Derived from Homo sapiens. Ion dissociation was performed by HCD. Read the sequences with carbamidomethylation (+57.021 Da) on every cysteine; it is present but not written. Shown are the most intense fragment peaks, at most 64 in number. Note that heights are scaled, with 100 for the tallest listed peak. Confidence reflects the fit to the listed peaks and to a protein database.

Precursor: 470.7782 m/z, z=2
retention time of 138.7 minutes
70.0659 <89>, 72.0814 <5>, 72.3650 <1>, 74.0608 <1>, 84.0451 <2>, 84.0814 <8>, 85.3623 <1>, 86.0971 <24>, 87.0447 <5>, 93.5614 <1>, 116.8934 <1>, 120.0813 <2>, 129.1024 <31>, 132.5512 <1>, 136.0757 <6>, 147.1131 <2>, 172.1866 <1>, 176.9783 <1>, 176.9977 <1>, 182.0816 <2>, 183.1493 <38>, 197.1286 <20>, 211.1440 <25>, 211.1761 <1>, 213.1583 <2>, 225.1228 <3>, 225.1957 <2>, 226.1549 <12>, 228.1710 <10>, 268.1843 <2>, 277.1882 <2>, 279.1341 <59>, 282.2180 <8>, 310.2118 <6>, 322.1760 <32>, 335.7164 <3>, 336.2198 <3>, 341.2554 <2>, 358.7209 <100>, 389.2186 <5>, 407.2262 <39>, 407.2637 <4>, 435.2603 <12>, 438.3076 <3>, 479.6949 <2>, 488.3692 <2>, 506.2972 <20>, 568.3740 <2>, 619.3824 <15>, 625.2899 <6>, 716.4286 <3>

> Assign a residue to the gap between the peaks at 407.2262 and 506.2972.
Taking the difference yields 99.0710, in agreement with valine (V), residue mass 99.0684.

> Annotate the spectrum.
182.0816	y1 +Y
279.1341	y2 +P
407.2262	y3 +K
506.2972	y4 +V
619.3824	y5 +L
716.4286	y6 +P
358.7209	y6^2
225.1228	b2 +[-17.0265]-QL
322.1760	b3 +P
435.2603	b4 +L
389.2186	y3-H2O
84.0451	a1
197.1286	a2
407.2637	a4
183.1493	internal-LP-CO
211.1440	internal-LP
213.1583	internal-LV
226.1549	internal-KP
228.1710	internal-VK
310.2118	internal-PLV
341.2554	internal-LVK
438.3076	internal-PLVK
70.0659	P immonium
72.0814	V immonium
84.0814	K-NH3 immonium
86.0971	L/I immonium
136.0757	Y immonium

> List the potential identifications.
[-17.0265]-QLPLVKPY [firm]

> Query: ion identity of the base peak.
m/z 358.7209, ion y6^2, the last 6 residues (PLVKPY), charge 2+.

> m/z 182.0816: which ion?
That's y1 at m/z 182.0816, in other words the last residue (Y), charge 1+.

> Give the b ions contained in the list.
b2, b3 and b4.

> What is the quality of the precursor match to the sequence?
m/z (calc) = 470.7788; error = -1.2 ppm.